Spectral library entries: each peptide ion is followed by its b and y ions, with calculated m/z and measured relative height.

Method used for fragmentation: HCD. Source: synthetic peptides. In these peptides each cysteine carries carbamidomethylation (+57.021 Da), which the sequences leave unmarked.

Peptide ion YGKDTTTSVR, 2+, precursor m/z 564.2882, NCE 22
779.389 = 100% y7 / 454.246 = 87% y8^2+ / 482.757 = 61% y9^2+ / 664.362 = 40% y6 / 349.187 = 31% b3 / 464.214 = 30% b4 / 563.315 = 25% y5 / 462.267 = 12% y4
175.119 = 9% y1 / 907.484 = 7% y8 / 361.219 = 6% y3 / 666.309 = 6% b6 / 964.506 = 6% y9 / 221.092 = 5% b2 / 953.457 = 5% b9

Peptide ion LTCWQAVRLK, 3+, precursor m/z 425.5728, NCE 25
581.313 = 100% y9^2+ / 530.790 = 82% y8^2+ / 586.404 = 20% y5 / 215.139 = 18% b2 / 450.774 = 13% y7^2+ / 714.462 = 13% y6 / 515.366 = 8% y4 / 900.541 = 8% y7
416.298 = 7% y3 / 147.113 = 3% y1 / 260.197 = 2% y2 / 293.705 = 2% y5^2+ / 357.735 = 2% y6^2+ / 375.170 = 1% b3

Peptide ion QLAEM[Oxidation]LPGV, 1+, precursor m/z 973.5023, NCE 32
272.160 = 100% y3 / 589.265 = 55% b5 / 242.150 = 31% b2 / 702.349 = 28% b6 / 313.187 = 27% b3 / 442.230 = 26% b4 / 385.245 = 24% y4 / 856.423 = 4% b8
532.280 = 3% y5 / 799.402 = 2% b7

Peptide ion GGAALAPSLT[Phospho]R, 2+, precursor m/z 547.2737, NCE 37
186.087 = 100% b3 / 257.124 = 100% b4 / 653.302 = 47% y5 / 175.119 = 35% y1 / 724.339 = 28% y6 / 370.208 = 20% b5 / 538.298 = 18% b7 / 837.423 = 16% y7
327.155 = 9% y5^2+ / 441.246 = 8% b6 / 556.249 = 5% y4 / 979.497 = 5% y9 / 115.050 = 3% b2

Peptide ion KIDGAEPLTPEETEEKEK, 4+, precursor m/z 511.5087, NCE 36
614.314 = 100% b6 / 559.764 = 97% y9^2+ / 485.272 = 60% b5 / 892.426 = 38% y7 / 1118.521 = 35% y9 / 1021.468 = 34% y8 / 610.288 = 33% y10^2+ / 763.383 = 33% y6
147.113 = 25% y1 / 533.293 = 24% y4 / 824.451 = 17% b8 / 404.250 = 16% y3 / 662.336 = 16% y5 / 276.155 = 15% y2 / 373.512 = 13% y9^3+ / 601.283 = 13% y16^3+
357.213 = 11% b3 / 711.367 = 11% b7 / 414.235 = 10% b4 / 1219.569 = 8% y10 / 477.240 = 7% y12^3+ / 356.187 = 4% b7^2+ / 382.195 = 4% y6^2+ / 407.194 = 3% y10^3+
463.253 = 3% b9^2+

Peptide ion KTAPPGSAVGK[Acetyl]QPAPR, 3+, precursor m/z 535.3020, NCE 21
440.262 = 100% y4 / 795.447 = 59% y7 / 582.822 = 55% b12^2+ / 710.383 = 44% b8 / 518.793 = 40% b11^2+ / 568.320 = 28% y5 / 220.634 = 20% y4^2+ / 398.227 = 18% y7^2+
809.452 = 18% b9 / 447.761 = 17% y8^2+ / 738.426 = 17% y6 / 405.229 = 16% b9^2+ / 272.172 = 12% y2 / 652.359 = 12% y13^2+ / 301.187 = 10% b3 / 355.695 = 10% b8^2+
1036.579 = 10% b11 / 369.716 = 7% y6^2+ / 433.740 = 7% b10^2+ / 894.516 = 7% y8 / 1164.637 = 7% b12 / 639.346 = 6% b7 / 666.867 = 6% b14^2+ / 343.209 = 5% y3
866.473 = 5% b10 / 284.664 = 4% y5^2+ / 483.280 = 4% y9^2+ / 687.878 = 4% y14^2+ / 320.177 = 3% b7^2+ / 631.349 = 3% b13^2+ / 603.833 = 2% y12^2+ / 175.119 = 1% y1
552.314 = 1% b6

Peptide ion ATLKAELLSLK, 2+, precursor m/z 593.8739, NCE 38
773.477 = 100% y7 / 147.113 = 62% y1 / 347.229 = 50% y3 / 901.572 = 49% y8 / 260.197 = 30% y2 / 173.092 = 28% b2 / 727.435 = 28% b7 / 460.313 = 26% y4
702.440 = 24% y6 / 451.289 = 22% y8^2+ / 573.397 = 22% y5 / 614.351 = 18% b6 / 1014.656 = 12% y9 / 485.308 = 11% b5 / 414.271 = 9% b4 / 840.519 = 6% b8
558.355 = 5% y10^2+ / 927.551 = 5% b9 / 507.832 = 4% y9^2+ / 286.176 = 3% b3 / 464.279 = 2% b9^2+

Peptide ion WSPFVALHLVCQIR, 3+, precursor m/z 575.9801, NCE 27
726.911 = 100% y12^2+ / 770.427 = 22% y13^2+ / 604.850 = 18% y10^2+ / 576.292 = 17% y4 / 678.384 = 17% y11^2+ / 274.119 = 15% b2 / 555.316 = 12% y9^2+ / 675.361 = 9% y5
788.445 = 9% y6 / 925.504 = 9% y7 / 575.824 = 5% b10^2+ / 463.255 = 4% y7^2+ / 519.797 = 3% y8^2+ / 1038.588 = 3% y8 / 1109.625 = 3% y9 / 175.119 = 2% y1

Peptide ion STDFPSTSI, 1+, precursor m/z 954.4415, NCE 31
504.266 = 100% y5 / 304.114 = 42% b3 / 189.087 = 17% b2 / 320.182 = 12% y3 / 651.335 = 12% y6 / 219.134 = 9% y2 / 451.182 = 9% b4 / 407.214 = 6% y4
548.235 = 6% b5 / 736.315 = 3% b7 / 132.102 = 2% y1 / 635.267 = 2% b6 / 823.347 = 2% b8

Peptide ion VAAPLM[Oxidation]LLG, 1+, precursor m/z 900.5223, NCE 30
659.380 = 100% y6 / 712.406 = 54% b7 / 599.322 = 45% b6 / 730.417 = 38% y7 / 449.243 = 26% y4 / 452.287 = 20% b5 / 339.203 = 15% b4 / 825.490 = 14% b8
171.113 = 12% b2 / 242.150 = 11% b3 / 562.327 = 5% y5 / 189.123 = 4% y2 / 302.207 = 4% y3

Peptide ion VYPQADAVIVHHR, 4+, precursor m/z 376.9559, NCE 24
331.198 = 100% y5^2+ / 548.305 = 96% y4 / 449.237 = 90% y3 / 661.389 = 61% y5 / 416.251 = 59% y7^2+ / 380.732 = 55% y6^2+ / 473.764 = 54% y8^2+ / 225.122 = 47% y3^2+
312.178 = 40% y2 / 175.119 = 36% y1 / 263.139 = 36% b2 / 274.656 = 27% y4^2+ / 509.283 = 27% y9^2+ / 488.250 = 25% b4 / 414.895 = 19% y11^3+ / 360.192 = 12% b3
573.312 = 9% y10^2+ / 559.287 = 6% b5 / 760.458 = 5% y6